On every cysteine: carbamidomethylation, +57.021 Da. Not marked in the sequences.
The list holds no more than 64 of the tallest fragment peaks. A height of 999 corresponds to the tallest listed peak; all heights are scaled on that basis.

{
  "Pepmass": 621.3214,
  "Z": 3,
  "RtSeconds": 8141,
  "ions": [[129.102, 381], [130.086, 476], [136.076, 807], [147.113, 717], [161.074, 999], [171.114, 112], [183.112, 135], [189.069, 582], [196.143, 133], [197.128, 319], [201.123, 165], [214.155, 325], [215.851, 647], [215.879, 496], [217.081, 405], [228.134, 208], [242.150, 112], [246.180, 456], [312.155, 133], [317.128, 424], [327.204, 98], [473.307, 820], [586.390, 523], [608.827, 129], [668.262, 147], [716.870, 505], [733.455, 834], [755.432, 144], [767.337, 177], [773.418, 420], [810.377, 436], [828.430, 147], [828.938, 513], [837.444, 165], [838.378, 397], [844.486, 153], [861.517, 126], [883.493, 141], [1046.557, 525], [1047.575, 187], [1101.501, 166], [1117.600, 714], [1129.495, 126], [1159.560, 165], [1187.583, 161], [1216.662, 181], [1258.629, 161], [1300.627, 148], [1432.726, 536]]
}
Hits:
#1 GMQLSEVAYQFLGGLVK, carrying a sodium ion in place of a proton (+21.982 Da) at an undetermined site (probable, 90%)
Protein: Glutamine synthetase (glnA, A0AAX1K149)
Protein positions: 268-284
Measured neutral mass: 1860.942 Da
Matched peaks: 147.113 is y1; 246.180 is y2; 473.307 is y5; 586.390 is y6; 733.455 is y7; 861.517 is y8; 1432.726 is y13; 716.870 is y13++; 773.418 is y14++; 837.444 is y15++; 189.069 is b2; 317.128 is b3; 668.262 is b6; 767.337 is b7; 838.378 is b8; 1129.495 is b10; 129.102 is y1-H2O; 130.086 is y1-NH3; 844.486 is y8-NH3; 828.938 is y15-NH3++; 161.074 is a2; 810.377 is a8; 1101.501 is a10; 171.114 is int. VA; 183.112 is int. LS-H2O; 201.123 is int. LS; 214.155 is int. QL-CO; 228.134 is int. LGG; 242.150 is int. QL; 327.204 is int. GGLV; 136.076 is Y immonium

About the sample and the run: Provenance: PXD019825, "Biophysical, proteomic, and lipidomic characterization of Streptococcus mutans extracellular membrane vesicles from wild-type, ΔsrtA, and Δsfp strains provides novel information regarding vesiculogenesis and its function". Organism of origin: Streptococcus mutans serotype C. Sample conditions: material: cytoplasmic membrane; medium: Terleckyj defined medium; genotype: srtA deletion. Proteins were digested with trypsin. The spectra were recorded on Q Exactive HF.